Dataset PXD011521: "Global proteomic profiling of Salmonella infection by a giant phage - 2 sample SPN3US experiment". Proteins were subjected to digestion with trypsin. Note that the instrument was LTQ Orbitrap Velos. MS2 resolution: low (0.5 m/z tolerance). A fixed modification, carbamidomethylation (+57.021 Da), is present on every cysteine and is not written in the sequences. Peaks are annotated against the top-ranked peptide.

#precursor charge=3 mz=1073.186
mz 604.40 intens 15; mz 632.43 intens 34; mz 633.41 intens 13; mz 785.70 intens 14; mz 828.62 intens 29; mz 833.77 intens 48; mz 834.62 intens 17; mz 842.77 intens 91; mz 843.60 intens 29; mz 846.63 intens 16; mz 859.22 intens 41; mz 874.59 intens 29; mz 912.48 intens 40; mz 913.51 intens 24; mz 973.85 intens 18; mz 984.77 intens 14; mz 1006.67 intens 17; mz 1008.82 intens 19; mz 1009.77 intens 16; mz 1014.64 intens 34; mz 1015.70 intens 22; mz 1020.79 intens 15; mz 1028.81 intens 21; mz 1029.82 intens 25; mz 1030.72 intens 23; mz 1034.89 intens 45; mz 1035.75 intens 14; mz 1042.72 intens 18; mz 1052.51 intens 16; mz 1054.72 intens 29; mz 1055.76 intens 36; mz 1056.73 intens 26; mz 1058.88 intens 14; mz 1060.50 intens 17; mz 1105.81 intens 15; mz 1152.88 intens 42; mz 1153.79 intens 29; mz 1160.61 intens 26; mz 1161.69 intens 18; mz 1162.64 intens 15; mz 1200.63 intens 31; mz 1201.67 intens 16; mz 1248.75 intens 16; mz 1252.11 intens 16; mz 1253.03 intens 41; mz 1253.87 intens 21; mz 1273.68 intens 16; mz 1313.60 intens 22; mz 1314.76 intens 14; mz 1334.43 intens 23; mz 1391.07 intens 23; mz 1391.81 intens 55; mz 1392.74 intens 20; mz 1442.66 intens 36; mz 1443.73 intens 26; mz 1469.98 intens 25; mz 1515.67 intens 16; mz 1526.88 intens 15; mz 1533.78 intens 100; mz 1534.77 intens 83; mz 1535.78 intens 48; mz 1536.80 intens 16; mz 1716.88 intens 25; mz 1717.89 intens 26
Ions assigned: 912.48 is y8 | 1160.61 is y10 +TF | 1273.68 is y11 +I | 1533.78 is y13 +PY | 1034.89 is y27³⁺ | 632.43 is b5 | 828.62 is b7 +PV | 1014.64 is b9 +AD | 1200.63 is b11 +AD | 1313.60 is b12 +L | 1442.66 is b13 +E | 842.77 is b15²⁺ +KL | 1152.88 is b20²⁺ | 1526.88 is b27-H2O²⁺ | 604.40 is a5 | 633.41 is b5 isotope | 913.51 is y8 isotope | 1015.70 is b9 isotope | 1161.69 is y10 isotope | 1314.76 is b12 isotope | 1443.73 is b13 isotope | 1534.77 is y13 isotope
Ranking:
- DRFNVPVADADLEKLPYITFPEGSEEHK isolated at M+1 | 75%